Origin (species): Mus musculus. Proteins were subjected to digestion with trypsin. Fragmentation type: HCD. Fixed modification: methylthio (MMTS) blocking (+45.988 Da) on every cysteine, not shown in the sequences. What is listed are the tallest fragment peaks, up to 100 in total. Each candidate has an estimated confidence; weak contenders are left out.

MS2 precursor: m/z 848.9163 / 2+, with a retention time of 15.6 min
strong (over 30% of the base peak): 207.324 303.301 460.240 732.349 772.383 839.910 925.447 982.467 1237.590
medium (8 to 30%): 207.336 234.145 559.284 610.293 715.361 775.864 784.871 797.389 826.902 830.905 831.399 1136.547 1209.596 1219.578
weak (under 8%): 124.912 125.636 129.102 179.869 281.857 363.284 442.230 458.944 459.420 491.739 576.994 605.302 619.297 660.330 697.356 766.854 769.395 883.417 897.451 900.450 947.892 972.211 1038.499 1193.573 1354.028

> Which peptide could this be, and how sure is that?
RVSSETHQGPGTPESK [almost certain, 99%]

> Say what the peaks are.
234.145: y2, 460.240: y4, 715.361: y7, 772.383: y8, 900.450: y9, 559.284: b5, 660.330: b6, 797.389: b7, 925.447: b8, 982.467: b9, 491.739: b9^2, 1136.547: b11, 1237.590: b12, 619.297: b12^2, 732.349: b14^2, 775.864: b15^2, 129.102: y1-H2O, 442.230: y4-H2O, 697.356: y7-H2O, 883.417: y9-NH3, 1219.578: b12-H2O, 610.293: b12-H2O^2, 766.854: b15-H2O^2, 769.395: a7, 897.451: a8, 1209.596: a12, 839.910: prec-H2O^2

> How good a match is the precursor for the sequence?
Theoretical m/z 848.9161; mass error +0.2 ppm.

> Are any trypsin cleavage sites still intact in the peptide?
Total missed: 1 (after R1).

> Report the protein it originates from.
Nuclear mitotic apparatus protein 1 (Numa1, E9Q7G0), residues 1971 to 1986.